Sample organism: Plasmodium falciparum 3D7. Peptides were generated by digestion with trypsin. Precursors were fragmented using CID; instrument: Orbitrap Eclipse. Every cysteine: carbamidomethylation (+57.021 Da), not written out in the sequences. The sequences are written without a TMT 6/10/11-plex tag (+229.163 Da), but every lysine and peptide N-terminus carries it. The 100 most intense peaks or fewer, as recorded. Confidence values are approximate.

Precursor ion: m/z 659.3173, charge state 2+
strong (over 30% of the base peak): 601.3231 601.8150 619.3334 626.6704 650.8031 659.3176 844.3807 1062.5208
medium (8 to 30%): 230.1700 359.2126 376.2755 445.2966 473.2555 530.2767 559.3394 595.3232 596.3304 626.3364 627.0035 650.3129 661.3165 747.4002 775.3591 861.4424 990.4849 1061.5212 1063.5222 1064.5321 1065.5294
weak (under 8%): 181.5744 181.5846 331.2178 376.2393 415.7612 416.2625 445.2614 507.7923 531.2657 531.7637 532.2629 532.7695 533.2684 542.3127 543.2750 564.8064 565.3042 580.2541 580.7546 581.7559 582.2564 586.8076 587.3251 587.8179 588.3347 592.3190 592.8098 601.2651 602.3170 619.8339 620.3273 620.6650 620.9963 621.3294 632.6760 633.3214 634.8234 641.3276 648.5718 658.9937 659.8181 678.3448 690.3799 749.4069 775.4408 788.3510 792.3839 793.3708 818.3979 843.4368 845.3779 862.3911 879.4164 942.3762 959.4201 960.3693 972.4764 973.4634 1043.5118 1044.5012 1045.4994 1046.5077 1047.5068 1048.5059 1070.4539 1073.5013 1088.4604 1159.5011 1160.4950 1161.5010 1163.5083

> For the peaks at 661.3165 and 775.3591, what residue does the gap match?
With a residue mass of 114.0429, asparagine (N) matches the gap of 114.0426.

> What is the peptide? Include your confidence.
- ENGMNS[Phospho]K | high

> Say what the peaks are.
- intact tag, 230.17
- a1, 331.22
- b1, 359.21
- y1, 376.28
- a2, 445.26
- y2-H3PO4, 445.30
- b2, 473.26
- b3, 530.28
- y2, 543.28
- y3-H3PO4, 559.34
- a4, 633.32
- parent-H2O(2+), 650.31
- parent-NH3(2+), 650.80
- parent(2+), 659.32
- parent(2+) isotope, 659.82
- b4, 661.32
- y4-H3PO4, 690.38
- y5-H3PO4, 747.40
- b5, 775.36
- y4, 788.35
- b6-H3PO4, 844.38
- b6-H3PO4 isotope, 845.38
- y6-H3PO4, 861.44
- y6, 959.42